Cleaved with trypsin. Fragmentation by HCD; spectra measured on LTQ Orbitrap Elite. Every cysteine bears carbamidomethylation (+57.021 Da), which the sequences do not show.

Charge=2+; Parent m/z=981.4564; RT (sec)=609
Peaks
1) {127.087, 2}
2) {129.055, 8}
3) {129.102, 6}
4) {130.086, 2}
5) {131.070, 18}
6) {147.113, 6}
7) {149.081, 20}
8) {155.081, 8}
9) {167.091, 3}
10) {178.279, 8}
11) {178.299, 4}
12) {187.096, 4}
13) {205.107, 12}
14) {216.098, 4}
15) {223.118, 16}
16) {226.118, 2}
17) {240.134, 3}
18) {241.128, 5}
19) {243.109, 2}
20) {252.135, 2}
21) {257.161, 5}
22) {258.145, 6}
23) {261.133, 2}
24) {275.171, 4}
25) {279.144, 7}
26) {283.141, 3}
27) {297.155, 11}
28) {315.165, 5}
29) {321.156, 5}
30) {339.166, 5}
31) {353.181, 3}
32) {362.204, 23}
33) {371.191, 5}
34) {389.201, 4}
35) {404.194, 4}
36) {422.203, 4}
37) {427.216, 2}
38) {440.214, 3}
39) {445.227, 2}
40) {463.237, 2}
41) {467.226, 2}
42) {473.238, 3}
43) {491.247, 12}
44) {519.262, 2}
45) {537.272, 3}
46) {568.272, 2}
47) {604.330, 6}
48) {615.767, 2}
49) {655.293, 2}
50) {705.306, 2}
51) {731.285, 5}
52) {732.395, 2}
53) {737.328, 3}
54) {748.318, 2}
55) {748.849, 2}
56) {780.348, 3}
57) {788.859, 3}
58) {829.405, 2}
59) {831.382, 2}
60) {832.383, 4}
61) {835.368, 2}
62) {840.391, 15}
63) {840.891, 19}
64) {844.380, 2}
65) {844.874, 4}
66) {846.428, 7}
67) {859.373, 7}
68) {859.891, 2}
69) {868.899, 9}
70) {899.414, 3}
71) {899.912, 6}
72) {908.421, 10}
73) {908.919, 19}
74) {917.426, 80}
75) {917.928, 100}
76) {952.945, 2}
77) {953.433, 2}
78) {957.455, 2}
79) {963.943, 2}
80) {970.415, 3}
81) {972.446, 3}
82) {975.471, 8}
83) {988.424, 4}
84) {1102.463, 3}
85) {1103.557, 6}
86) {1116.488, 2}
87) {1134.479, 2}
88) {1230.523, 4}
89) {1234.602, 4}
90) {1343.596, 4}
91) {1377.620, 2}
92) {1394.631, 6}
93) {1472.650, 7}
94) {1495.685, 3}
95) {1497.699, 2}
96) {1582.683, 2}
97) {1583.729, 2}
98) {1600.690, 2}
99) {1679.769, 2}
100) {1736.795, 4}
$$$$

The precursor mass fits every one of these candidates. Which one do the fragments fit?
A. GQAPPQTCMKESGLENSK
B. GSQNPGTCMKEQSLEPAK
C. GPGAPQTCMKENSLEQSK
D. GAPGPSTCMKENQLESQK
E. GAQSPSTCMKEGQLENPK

Choose D, GAPGPSTCMKENQLESQK. The b and y ion matches total 3 for A, 3 for B, 11 for C, 27 for D and 5 for E.

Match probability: 99%
Interpreted peaks:
- PG-CO internal, 127.087
- y1-H2O, 129.102
- y1-NH3, 130.086
- y1, 147.113
- PG internal, 155.081
- SQ internal, 216.098
- b3, 226.118
- NQ internal, 243.109
- PGP internal, 252.135
- y2-H2O, 257.161
- y2-NH3, 258.145
- y2, 275.171
- b4, 283.141
- PGPS internal, 339.166
- QLE-H2O internal, 353.181
- y3, 362.204
- QLE internal, 371.191
- PGPST internal, 440.214
- b6, 467.226
- y4-H2O, 473.238
- y4, 491.247
- b7, 568.272
- y5, 604.330
- b12++, 615.767
- PSTCMK internal, 705.306
- y6, 732.395
- y7-NH3, 829.405
- y14-H2O++, 831.382
- b16-H2O++, 835.368
- y14++, 840.391
- y14++ M+1, 840.891
- b16++, 844.380
- b16++ M+1, 844.874
- y7, 846.428
- y15-H2O++, 859.891
- y15++, 868.899
- y16-NH3++, 908.919
- y16++, 917.426
- y16++ M+1, 917.928
- y17++, 952.945
- y8-H2O, 957.455
- b10-NH3, 970.415
- precursor-H2O++, 972.446
- y8, 975.471
- y9, 1103.557
- b11, 1116.488
- b12, 1230.523
- y10, 1234.602
- y11-NH3, 1377.620
- y11, 1394.631
- y12, 1495.685
- b15-H2O, 1582.683
- b15, 1600.690
- y14, 1679.769
- y15, 1736.795